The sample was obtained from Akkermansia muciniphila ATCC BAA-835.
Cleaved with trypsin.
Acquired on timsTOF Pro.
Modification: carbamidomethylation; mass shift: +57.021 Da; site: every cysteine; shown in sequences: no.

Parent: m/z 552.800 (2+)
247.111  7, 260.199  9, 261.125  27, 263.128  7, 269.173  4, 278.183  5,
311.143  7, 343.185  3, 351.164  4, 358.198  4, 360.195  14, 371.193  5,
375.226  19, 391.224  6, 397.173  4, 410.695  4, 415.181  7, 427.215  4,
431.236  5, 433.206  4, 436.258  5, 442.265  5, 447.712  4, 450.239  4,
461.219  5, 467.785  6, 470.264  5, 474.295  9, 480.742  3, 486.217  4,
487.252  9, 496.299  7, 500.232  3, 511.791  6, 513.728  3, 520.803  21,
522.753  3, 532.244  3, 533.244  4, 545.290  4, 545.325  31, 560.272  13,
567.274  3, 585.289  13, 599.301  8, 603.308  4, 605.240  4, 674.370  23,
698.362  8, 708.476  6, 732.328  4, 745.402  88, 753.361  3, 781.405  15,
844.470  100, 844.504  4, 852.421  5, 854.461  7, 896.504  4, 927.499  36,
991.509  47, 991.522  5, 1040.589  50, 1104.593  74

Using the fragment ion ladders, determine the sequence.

The precursor, m/z 552.800 with charge state 2+, has neutral mass 1103.585 Da.

The y ladder begins at 19.018 (water plus a proton) and is read from the C-terminus:
y2 260.199: +241.181 = perhaps K + L/I (order unknown)
y3 375.226: +115.027 = D
y4 474.295: +99.069 = V
y5 545.325: +71.030 = A
y6 674.370: +129.045 = E
y7 745.402: +71.032 = A
y8 844.470: +99.068 = V
y9 991.509: +147.039 = M(+15.99)
Spacing between the final y ion and MH+: 113.08 = L/I

b ladder (N-terminus first), start = proton (1.007):
b2 261.125: +260.118 = perhaps L/I + M(+15.99), or P + Y (order unknown)
b3 360.195: +99.070 = V
b4 431.236: +71.041 = A
b5 560.272: +129.036 = E

What the steps support is LM[+15.9949]VAEAVD{241.181}; they leave the rest open. Leu and Ile weigh the same, so both are written L.

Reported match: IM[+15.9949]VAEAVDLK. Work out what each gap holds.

- LK: calculated 241.179, observed 241.181
Whole peptide: calculated 1103.590 Da, measured 1103.585.

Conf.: 0.99
Fragment matches: 247.111 (M[+15.9949]V internal) | 260.199 (y(2)+) | 261.125 (b(2)+) | 358.198 (y(3)-NH3+) | 360.195 (b(3)+) | 371.193 (VAEA internal) | 375.226 (y(3)+) | 415.181 (EAVD internal) | 431.236 (b(4)+) | 474.295 (y(4)+) | 487.252 (y(9)-H2O++) | 520.803 (precursor-CH4SO++) | 545.325 (y(5)+) | 560.272 (b(5)+) | 674.370 (y(6)+) | 745.402 (y(7)+) | 781.405 (b(8)-CH4SO+) | 844.470 (y(8)+) | 991.509 (y(9)+) | 1104.593 (precursor+)